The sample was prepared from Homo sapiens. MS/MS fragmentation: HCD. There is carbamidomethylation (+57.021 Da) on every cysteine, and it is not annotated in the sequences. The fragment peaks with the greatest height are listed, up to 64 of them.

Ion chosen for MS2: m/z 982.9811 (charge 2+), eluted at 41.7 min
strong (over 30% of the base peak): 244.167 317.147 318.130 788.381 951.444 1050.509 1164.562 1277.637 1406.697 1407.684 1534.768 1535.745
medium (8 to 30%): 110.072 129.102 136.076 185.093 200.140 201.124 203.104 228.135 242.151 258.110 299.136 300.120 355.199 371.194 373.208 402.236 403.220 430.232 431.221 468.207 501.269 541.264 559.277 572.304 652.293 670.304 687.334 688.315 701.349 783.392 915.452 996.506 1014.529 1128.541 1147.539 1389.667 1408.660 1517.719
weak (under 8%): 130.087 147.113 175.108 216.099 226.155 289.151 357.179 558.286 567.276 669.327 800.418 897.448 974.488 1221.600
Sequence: TTNIQ(deam)ELNVYSEAQEPK
How sure: good
Matched intensity: 78%; Backbone bonds with an ion: 15 of 16; Organism: Homo sapiens
Fragment ions:
147.11: y1
244.17: y2
373.21: y3
501.27: y4
572.30: y5
701.35: y6
788.38: y7
951.44: y8
1050.51: y9
1164.56: y10
1277.64: y11
1406.70: y12
1535.75: y13
203.10: b2
317.15: b3
430.23: b4
559.28: b5
688.32: b6
915.45: b8
1014.53: b9
129.10: y1-H2O
130.09: y1-NH3
226.16: y2-H2O
355.20: y3-H2O
1147.54: y10-NH3
1389.67: y12-NH3
1517.72: y13-H2O
185.09: b2-H2O
299.14: b3-H2O
300.12: b3-NH3
541.26: b5-H2O
670.30: b6-H2O
783.39: b7-H2O
897.45: b8-H2O
996.51: b9-H2O
175.11: a2
289.15: a3
402.24: a4
200.14: internal NI-CO
216.10: internal TN
228.14: internal NI
258.11: internal QE
357.18: internal NIQ(deam)
136.08: imm Y